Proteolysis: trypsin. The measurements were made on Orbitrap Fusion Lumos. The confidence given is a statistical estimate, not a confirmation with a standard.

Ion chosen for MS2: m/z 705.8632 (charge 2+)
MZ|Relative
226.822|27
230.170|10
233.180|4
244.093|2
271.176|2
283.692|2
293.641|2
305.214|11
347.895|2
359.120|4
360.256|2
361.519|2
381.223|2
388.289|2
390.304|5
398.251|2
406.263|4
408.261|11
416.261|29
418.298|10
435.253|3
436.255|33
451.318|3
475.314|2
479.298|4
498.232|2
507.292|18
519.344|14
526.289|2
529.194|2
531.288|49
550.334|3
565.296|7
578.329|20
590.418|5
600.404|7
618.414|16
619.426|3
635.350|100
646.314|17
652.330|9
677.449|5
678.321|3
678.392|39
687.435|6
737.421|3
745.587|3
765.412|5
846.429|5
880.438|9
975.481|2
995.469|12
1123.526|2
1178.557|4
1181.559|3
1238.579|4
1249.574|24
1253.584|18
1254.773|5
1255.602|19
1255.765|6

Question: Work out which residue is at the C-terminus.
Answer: Arginine, symbol R.

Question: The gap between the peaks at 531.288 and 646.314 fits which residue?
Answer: The gap equals 115.026 and corresponds to asparagine (N) with deamidation, which has a residue mass of 115.027.

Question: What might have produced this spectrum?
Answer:
#1 (+304.21)-MESIN(+0.98)DQIR, probability 0.99

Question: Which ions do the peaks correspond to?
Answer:
| m/z | ion |
|---|---|
| 416.261 | y3 |
| 531.288 | y4 |
| 646.314 | y5 |
| 846.429 | y7 |
| 975.481 | y8 |
| 436.255 | b1 |
| 565.296 | b2 |
| 652.330 | b3 |
| 765.412 | b4 |
| 880.438 | b5 |
| 995.469 | b6 |
| 1123.526 | b7 |
| 271.176 | y2-NH3 |
| 398.251 | y3-H2O |
| 408.261 | a1 |
| 737.421 | a4 |
| 359.120 | internal N(+0.98)DQ |
| 305.214 | cleaved tag |

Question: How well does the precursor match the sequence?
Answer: Taking 705.8645 as the calculated m/z, the error equals -1.9 ppm.

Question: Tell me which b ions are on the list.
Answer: b1, b2, b3, b4, b5, b6 and b7.